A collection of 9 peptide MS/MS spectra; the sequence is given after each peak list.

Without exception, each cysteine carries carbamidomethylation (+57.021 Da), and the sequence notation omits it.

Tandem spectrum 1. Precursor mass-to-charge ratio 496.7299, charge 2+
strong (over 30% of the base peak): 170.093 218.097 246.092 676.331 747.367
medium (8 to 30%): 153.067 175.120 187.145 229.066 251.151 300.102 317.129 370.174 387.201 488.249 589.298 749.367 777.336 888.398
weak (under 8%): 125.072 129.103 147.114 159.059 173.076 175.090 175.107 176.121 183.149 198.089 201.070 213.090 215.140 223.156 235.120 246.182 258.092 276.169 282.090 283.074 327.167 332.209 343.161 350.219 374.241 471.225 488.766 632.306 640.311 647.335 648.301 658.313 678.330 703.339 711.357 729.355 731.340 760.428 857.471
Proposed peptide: NMASTTPDR
Estimated probability: 99%
Fragment annotation:
* 175.12 = y1
* 176.12 = y1 13C
* 213.09 = int(PD)
* 218.10 = a2
* 229.07 = b2-NH3
* 246.09 = b2
* 300.10 = b3-NH3
* 317.13 = b3
* 370.17 = y3-NH3
* 387.20 = y3
* 471.23 = y4-NH3
* 488.25 = y4
* 589.30 = y5
* 658.31 = y6-H2O
* 676.33 = y6
* 729.36 = y7-H2O
* 747.37 = y7

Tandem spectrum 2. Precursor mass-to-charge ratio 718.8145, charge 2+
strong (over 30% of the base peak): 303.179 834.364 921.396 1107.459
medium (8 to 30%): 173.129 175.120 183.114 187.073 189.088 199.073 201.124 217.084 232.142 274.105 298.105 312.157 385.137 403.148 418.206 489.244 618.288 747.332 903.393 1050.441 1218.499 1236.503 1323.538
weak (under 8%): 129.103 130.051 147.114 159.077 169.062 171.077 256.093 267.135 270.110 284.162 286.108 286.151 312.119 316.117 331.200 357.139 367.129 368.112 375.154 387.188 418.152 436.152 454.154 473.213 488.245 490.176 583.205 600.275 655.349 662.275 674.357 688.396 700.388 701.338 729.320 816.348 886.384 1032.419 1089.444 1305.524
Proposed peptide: ISEGESSEEADAGR
Estimated probability: 99%
Fragment annotation:
* 159.08 = int(EG-CO)
* 169.06 = int(EG-H2O)
* 173.13 = a2
* 175.12 = y1
* 183.11 = b2-H2O
* 187.07 = int(EG)
* 189.09 = int(SE-CO)
* 199.07 = int(SE-H2O)
* 201.12 = b2
* 217.08 = int(SE)
* 232.14 = y2
* 256.09 = int(SEG-H2O)
* 274.11 = int(SEG)
* 286.15 = y3-NH3
* 298.11 = int(EGE-H2O)
* 303.18 = y3
* 312.16 = b3-H2O
* 316.12 = int(EGE)
* 387.19 = b4
* 403.15 = int(SEGE)
* 418.21 = y4
* 489.24 = y5
* 600.28 = y6-H2O
* 618.29 = y6
* 662.28 = y13(2+)
* 729.32 = y7-H2O
* 747.33 = y7
* 816.35 = y8-H2O
* 834.36 = y8
* 903.39 = y9-H2O
* 921.40 = y9
* 1050.44 = y10
* 1089.44 = y11-H2O
* 1107.46 = y11
* 1218.50 = y12-H2O
* 1236.50 = y12
* 1305.52 = y13-H2O
* 1323.54 = y13

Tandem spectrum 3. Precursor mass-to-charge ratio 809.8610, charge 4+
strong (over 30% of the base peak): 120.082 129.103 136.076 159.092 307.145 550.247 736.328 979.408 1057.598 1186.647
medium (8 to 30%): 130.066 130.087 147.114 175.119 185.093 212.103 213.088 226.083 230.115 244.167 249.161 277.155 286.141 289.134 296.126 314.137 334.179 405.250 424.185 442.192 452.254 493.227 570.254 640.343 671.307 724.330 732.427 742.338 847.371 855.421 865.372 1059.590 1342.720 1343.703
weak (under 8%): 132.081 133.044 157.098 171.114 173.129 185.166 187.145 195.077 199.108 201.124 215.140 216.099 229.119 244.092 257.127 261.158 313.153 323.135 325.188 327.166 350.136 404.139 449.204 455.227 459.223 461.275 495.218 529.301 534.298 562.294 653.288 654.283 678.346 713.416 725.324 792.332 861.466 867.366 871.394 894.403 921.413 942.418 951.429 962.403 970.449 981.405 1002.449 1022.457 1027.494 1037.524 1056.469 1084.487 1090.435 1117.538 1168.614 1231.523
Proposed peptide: DPTQQTAIDNFM[+15.9949]VHELDGTQNEWGWCK
Estimated probability: 99%
Fragment annotation:
* 120.08 = Imm-F
* 129.10 = y1-H2O
* 130.09 = y1-NH3
* 133.04 = Imm-C(cam)
* 147.11 = y1
* 159.09 = Imm-W
* 171.11 = int(PT-CO)
* 185.09 = a2
* 195.08 = b2-H2O
* 199.11 = int(PT)
* 201.12 = int(ID-CO)
* 212.10 = int(TQ-H2O)
* 213.09 = b2
* 216.10 = int(NE-CO)
* 226.08 = int(NE-H2O)
* 229.12 = int(ID)
* 230.12 = int(TQ)
* 244.09 = int(NE)
* 257.13 = int(QQ)
* 286.14 = a3
* 289.13 = y2-H2O
* 296.13 = b3-H2O
* 307.15 = y2
* 314.14 = b3
* 327.17 = int(PTQ)
* 404.14 = int(GWC)
* 424.19 = b4-H2O
* 442.19 = b4
* 455.23 = int(PTQQ)
* 459.22 = int(TQQT)
* 493.23 = y3
* 550.25 = y4
* 570.25 = b5
* 653.29 = b6-H2O
* 654.28 = b6-NH3
* 671.31 = b6
* 724.33 = b7-H2O
* 725.32 = b7-NH3
* 736.33 = y5
* 742.34 = b7
* 847.37 = y6-H2O
* 855.42 = b8
* 865.37 = y6
* 921.41 = y15-NH3(2+)
* 970.45 = b9
* 979.41 = y7
* 1056.47 = b19-H2O(2+)
* 1084.49 = b10
* 1090.44 = y8-NH3

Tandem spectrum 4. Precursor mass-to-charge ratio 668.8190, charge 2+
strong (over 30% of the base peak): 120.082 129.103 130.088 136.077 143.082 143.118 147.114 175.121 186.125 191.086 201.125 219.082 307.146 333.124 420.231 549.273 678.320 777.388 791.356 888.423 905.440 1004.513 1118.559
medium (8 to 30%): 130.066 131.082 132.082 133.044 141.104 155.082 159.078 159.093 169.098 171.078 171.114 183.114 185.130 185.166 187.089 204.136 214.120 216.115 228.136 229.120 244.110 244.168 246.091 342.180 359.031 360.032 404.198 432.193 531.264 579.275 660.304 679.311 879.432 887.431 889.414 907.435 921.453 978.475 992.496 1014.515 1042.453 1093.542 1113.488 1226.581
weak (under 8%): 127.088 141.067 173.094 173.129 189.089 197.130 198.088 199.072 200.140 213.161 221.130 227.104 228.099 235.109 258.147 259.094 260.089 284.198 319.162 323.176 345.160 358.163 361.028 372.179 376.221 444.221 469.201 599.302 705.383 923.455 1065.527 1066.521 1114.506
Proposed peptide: SMNVQVEELCK
Estimated probability: 99%
Fragment annotation:
* 129.10 = y1-H2O
* 130.09 = y1-NH3
* 133.04 = Imm-C(cam)
* 147.11 = y1
* 186.13 = int(NV-CO)
* 191.09 = a2
* 200.14 = int(VQ-CO)
* 201.13 = int(VE-CO)
* 214.12 = int(NV)
* 219.08 = b2
* 228.14 = int(VQ)
* 229.12 = int(VE)
* 246.09 = int(MN)
* 259.09 = int(EE)
* 307.15 = y2
* 333.12 = b3
* 342.18 = int(NVQ)
* 345.16 = int(MNV)
* 358.16 = int(VEE)
* 372.18 = int(EEL)
* 404.20 = a4
* 420.23 = y3
* 432.19 = b4
* 444.22 = y7-H2O(2+)
* 531.26 = y4-H2O
* 549.27 = y4
* 660.30 = precursor-NH3(2+)
* 678.32 = y5
* 777.39 = y6
* 887.43 = y7-H2O
* 888.42 = y7-NH3
* 905.44 = y7
* 1004.51 = y8
* 1118.56 = y9

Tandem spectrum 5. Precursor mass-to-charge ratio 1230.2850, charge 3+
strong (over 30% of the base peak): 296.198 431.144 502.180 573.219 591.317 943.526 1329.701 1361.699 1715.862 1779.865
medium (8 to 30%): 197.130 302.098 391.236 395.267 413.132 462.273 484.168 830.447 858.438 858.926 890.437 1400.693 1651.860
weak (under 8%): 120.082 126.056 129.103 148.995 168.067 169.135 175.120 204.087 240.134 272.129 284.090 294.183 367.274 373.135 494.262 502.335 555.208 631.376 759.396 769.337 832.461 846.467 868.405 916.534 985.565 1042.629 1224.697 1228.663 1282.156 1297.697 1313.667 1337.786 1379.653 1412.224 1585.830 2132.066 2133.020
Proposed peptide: [+42.0106]-SGDEAAPVVVPPPVAEPAAIPEDM[+15.9949]DLM[+15.9949]TALELTLR
Estimated probability: 90%
Fragment annotation:
* 169.14 = int(PV-CO)
* 175.12 = y1
* 197.13 = int(PV)
* 240.13 = int(AAP)
* 284.09 = b3-H2O
* 294.18 = int(VPP)
* 296.20 = int(PVV)
* 302.10 = b3
* 373.14 = int(GDEA)
* 391.24 = int(VPPP)
* 395.27 = int(PVVV)
* 413.13 = b4-H2O
* 431.14 = b4
* 462.27 = int(PPPVA)
* 484.17 = b5-H2O
* 494.26 = int(PPVAE)
* 502.18 = b5
* 502.34 = y4
* 555.21 = b6-H2O
* 573.22 = b6
* 591.32 = int(PPPVAE)
* 631.38 = y5
* 769.34 = b8
* 858.44 = y15-CH4SO(2+)
* 868.41 = b9
* 890.44 = y15(2+)
* 916.53 = y8
* 1329.70 = y25-CH4SO(2+)
* 1361.70 = y25(2+)
* 1585.83 = y30-NH3(2+)
* 1715.86 = y15-CH4SO
* 1779.87 = y15
* 2132.07 = y19

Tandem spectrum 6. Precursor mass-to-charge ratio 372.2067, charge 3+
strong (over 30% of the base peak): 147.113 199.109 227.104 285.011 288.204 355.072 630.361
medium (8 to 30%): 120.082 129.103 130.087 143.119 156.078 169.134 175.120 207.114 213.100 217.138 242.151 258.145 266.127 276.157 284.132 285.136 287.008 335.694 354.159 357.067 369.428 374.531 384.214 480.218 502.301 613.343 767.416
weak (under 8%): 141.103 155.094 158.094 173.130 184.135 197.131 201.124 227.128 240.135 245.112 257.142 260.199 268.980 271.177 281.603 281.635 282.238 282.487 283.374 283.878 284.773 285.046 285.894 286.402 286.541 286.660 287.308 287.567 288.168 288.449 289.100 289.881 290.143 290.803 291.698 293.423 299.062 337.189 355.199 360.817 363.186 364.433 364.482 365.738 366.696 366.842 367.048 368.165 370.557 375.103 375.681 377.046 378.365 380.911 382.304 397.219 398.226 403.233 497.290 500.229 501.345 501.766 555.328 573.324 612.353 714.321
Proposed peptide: LSFHQVDLR
Estimated probability: 99%
Fragment annotation:
* 120.08 = Imm-F
* 158.09 = y1-NH3
* 173.13 = a2
* 175.12 = y1
* 201.12 = b2
* 271.18 = y2-NH3
* 288.20 = y2
* 384.21 = y6(2+)
* 403.23 = y3
* 500.23 = int(SFHQ)
* 502.30 = y4
* 612.35 = y5-H2O
* 630.36 = y5
* 767.42 = y6

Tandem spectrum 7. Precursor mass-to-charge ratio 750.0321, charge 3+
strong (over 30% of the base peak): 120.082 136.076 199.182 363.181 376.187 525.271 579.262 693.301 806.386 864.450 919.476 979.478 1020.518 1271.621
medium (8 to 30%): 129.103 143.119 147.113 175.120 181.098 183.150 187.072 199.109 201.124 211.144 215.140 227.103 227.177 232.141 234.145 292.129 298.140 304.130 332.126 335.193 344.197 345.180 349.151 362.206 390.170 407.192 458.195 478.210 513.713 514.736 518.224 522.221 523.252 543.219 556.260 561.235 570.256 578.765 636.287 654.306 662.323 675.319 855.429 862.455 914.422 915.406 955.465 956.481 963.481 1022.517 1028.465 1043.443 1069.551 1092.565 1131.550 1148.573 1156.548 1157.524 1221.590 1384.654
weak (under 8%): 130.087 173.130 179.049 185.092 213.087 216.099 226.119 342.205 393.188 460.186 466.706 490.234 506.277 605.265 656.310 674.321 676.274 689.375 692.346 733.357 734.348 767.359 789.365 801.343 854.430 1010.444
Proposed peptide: LPSAHTCFNQLDLPEYQSK
Estimated probability: 99%
Fragment annotation:
* 120.08 = Imm-F
* 129.10 = y1-H2O
* 130.09 = y1-NH3
* 136.08 = Imm-Y
* 147.11 = y1
* 183.15 = a2
* 211.14 = b2
* 234.15 = y2
* 342.21 = int(LDL)
* 344.20 = y3-H2O
* 345.18 = y3-NH3
* 362.21 = y3
* 376.19 = y6(2+)
* 390.17 = int(PEY)
* 393.19 = int(PSAH)
* 490.23 = y8(2+)
* 506.28 = b5
* 514.74 = b9(2+)
* 518.22 = int(PEYQ)
* 525.27 = y4
* 570.26 = b10-NH3(2+)
* 578.77 = b10(2+)
* 654.31 = y5
* 733.36 = y6-H2O
* 734.35 = y6-NH3
* 767.36 = b7
* 789.37 = b14-NH3(2+)
* 864.45 = y7
* 914.42 = b8
* 979.48 = y8
* 1010.44 = b9-H2O
* 1028.47 = b9
* 1092.57 = y9
* 1384.65 = b12

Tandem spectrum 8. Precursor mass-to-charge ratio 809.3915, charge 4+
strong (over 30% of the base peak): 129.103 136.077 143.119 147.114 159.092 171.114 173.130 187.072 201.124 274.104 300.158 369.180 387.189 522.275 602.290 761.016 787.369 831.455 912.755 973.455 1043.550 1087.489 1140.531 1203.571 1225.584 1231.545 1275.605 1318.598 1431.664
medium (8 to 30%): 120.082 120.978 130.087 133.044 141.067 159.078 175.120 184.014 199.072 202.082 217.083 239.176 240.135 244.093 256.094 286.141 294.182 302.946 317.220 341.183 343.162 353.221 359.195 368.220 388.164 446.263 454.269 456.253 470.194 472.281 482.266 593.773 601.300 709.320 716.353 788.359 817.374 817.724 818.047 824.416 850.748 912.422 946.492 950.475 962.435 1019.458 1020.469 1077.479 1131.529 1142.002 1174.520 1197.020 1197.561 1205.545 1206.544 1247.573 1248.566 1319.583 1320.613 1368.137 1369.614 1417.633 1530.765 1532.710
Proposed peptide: IGESIGEVGIGYDHNYVLDCPDQEKEGLK
Estimated probability: 99%
Fragment annotation:
* 129.10 = y1-H2O
* 130.09 = y1-NH3
* 133.04 = Imm-C(cam)
* 136.08 = Imm-Y
* 143.12 = a2
* 147.11 = y1
* 159.08 = int(GE-CO)
* 171.11 = b2
* 173.13 = int(SI-CO)
* 187.07 = int(GE)
* 199.07 = int(ES-H2O)
* 201.12 = int(SI)
* 217.08 = int(ES)
* 244.09 = int(DQ)
* 256.09 = int(GES-H2O)
* 274.10 = int(GES)
* 286.14 = int(GEV)
* 300.16 = b3
* 317.22 = y3
* 343.16 = int(GEVG)
* 359.20 = a4
* 369.18 = b4-H2O
* 387.19 = b4
* 446.26 = y4
* 470.19 = int(PDQE)
* 482.27 = b5-H2O
* 522.28 = y9(2+)
* 593.77 = y10-NH3(2+)
* 602.29 = y10(2+)
* 716.35 = y12(2+)
* 817.37 = y21(3+)
* 824.42 = b9-H2O
* 831.46 = y7
* 912.42 = y24(3+)
* 912.76 = y24(3+) 13C
* 946.49 = y8
* 950.48 = b18-NH3(2+)
* 973.46 = b26(3+)
* 1043.55 = y9
* 1087.49 = b20-H2O(2+)
* 1131.53 = y19-H2O(2+)
* 1140.53 = y19(2+)
* 1203.57 = y10
* 1225.58 = y21(2+)
* 1318.60 = y11
* 1368.14 = y24(2+)
* 1431.66 = y12
* 1530.77 = y13
* 1532.71 = y27(2+)

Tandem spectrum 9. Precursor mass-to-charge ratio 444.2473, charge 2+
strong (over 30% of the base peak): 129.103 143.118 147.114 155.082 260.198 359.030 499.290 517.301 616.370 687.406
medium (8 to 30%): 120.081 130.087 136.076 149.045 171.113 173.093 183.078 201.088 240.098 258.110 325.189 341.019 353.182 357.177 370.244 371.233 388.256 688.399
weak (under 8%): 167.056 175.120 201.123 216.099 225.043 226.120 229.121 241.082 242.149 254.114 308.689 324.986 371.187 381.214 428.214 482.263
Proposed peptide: EAAVEQLK
Estimated probability: 99%
Fragment annotation:
* 129.10 = y1-H2O
* 130.09 = y1-NH3
* 143.12 = int(AV-CO)
* 147.11 = y1
* 171.11 = int(AV)
* 173.09 = a2
* 183.08 = b2-H2O
* 201.09 = b2
* 201.12 = int(VE-CO)
* 229.12 = int(VE)
* 240.10 = int(EQ-H2O)
* 242.15 = int(QL)
* 254.11 = b3-H2O
* 258.11 = int(EQ)
* 260.20 = y2
* 308.69 = y5(2+)
* 353.18 = b4-H2O
* 357.18 = int(VEQ)
* 370.24 = y3-H2O
* 371.23 = y3-NH3
* 388.26 = y3
* 428.21 = int(AVEQ)
* 499.29 = y4-H2O
* 517.30 = y4
* 616.37 = y5
* 687.41 = y6

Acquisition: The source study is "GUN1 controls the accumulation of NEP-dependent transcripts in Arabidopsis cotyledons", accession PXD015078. The sample originates from Arabidopsis thaliana. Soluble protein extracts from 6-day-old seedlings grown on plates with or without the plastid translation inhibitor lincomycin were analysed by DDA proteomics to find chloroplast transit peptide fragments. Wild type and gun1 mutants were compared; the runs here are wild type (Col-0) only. The peptides come from proteins digested with trypsin. Spectra were acquired on Q Exactive.